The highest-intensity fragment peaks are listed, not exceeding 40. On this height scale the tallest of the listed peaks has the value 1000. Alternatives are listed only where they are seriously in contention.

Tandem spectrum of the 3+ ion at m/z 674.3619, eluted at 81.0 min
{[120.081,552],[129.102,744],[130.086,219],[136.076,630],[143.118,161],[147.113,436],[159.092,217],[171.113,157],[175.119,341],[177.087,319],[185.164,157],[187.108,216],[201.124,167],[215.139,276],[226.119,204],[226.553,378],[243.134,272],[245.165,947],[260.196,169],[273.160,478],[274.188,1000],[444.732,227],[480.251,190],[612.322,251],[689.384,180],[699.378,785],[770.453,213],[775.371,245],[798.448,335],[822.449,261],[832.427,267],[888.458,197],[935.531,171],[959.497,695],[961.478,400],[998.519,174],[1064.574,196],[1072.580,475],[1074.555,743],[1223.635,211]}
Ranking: {"GRTGVVEVPQEEFFSVLK": "90%"}
Modifications: none | Chemical formula: C92H145N23O28 | Precursor error: +0.5 ppm | Explained intensity: 31% | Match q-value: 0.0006 | Neutral mass: 2020.064 Da
Peak identities:
{[120.081,552] immonium F,[129.102,744] y1-H2O,[130.086,219] y1-NH3,[136.076,630] ?,[143.118,161] ?,[147.113,436] y1,[159.092,217] ?,[171.113,157] ?,[175.119,341] ?,[177.087,319] ?,[185.164,157] ?,[187.108,216] ?,[201.124,167] ?,[215.139,276] y4-NH3++,[226.119,204] ?,[226.553,378] ?,[243.134,272] ?,[245.165,947] ?,[260.196,169] y2,[273.160,478] ?,[274.188,1000] ?,[444.732,227] ?,[480.251,190] ?,[612.322,251] y10++,[689.384,180] ?,[699.378,785] b7,[770.453,213] a8,[775.371,245] ?,[798.448,335] b8,[822.449,261] ?,[832.427,267] ?,[888.458,197] ?,[935.531,171] ?,[959.497,695] ?,[961.478,400] ?,[998.519,174] y8,[1064.574,196] ?,[1072.580,475] ?,[1074.555,743] ?,[1223.635,211] y10}

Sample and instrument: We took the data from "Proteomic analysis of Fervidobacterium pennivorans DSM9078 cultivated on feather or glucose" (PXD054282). The sample was sourced from Fervidobacterium pennivorans DSM 9078. Experimental condition: strain: DSM 9078; genome: CP003260. Enzyme: trypsin. Acquired on Orbitrap Exploris 480.